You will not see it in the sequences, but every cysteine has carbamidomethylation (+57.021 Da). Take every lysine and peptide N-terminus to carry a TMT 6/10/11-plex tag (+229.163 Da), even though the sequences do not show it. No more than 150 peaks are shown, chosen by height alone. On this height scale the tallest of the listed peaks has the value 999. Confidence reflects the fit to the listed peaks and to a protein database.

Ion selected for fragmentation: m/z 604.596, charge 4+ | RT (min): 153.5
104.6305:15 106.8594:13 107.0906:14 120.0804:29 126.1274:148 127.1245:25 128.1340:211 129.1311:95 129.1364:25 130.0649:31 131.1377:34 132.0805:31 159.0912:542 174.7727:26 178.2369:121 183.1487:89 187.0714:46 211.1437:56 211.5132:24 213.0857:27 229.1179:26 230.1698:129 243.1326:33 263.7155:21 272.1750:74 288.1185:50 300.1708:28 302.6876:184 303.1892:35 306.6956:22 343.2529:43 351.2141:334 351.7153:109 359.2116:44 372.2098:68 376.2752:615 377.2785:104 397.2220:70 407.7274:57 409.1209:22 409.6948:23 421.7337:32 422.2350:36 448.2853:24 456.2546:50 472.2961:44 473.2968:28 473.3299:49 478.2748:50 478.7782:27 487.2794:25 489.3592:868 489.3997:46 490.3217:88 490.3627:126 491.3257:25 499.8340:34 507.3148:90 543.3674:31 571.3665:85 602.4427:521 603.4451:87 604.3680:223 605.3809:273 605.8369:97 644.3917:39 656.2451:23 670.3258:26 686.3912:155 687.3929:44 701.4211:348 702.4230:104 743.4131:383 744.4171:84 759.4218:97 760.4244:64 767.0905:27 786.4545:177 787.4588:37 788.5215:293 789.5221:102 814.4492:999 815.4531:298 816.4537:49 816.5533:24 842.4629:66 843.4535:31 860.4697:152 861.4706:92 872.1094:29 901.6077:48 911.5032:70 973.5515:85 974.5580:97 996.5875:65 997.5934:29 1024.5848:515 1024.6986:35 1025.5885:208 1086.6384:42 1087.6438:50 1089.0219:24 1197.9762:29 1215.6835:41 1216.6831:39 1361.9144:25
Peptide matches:
1. IFPGDTILETGEVIPPMK (99%)
Calculated mass: 2414.3537 Da; Bond coverage: 12 of 17; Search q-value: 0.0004; Observed mass: 2414.355 Da; Residues whose order the peaks leave open: P3-G4, T10-I14
Fragment matches:
120.08,imm(F)
126.13,tag reporter
127.12,tag reporter
128.13,tag reporter
129.13,tag reporter
129.14,tag reporter
131.14,tag reporter
230.17,intact tag
288.12,int ETG
302.69,y3(2+)
303.19,y3(2+) iso1
343.25,b1
351.21,y4(2+)
351.72,y4(2+) iso1
376.28,y1
377.28,y1 iso1
490.32,b2
491.33,b2 iso1
507.31,y2
644.39,b4
701.42,y4
702.42,y4 iso1
759.42,b5
760.42,b5 iso1
842.46,b6-H2O
860.47,b6
861.47,b6 iso1
973.55,b7
974.56,b7 iso1
1086.64,b8
1087.64,b8 iso1
1215.68,b9
1216.68,b9 iso1
Probable co-eluting peptide: ELVDGAPLWLLK, 3+, precursor 604.71. Ions: b2 472.30, y2 489.36, b3 571.37, y3 602.44, b4 686.39, b5 743.41, y4 788.52, b6 814.45, y5 901.61, b7 911.50, b8 1024.58

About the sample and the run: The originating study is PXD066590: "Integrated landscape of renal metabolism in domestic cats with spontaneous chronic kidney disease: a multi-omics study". Taxonomy: Felis catus. Recorded for this sample: material: kidney medulla. The digestion used trypsin. Instrument for these spectra: Orbitrap Fusion Lumos.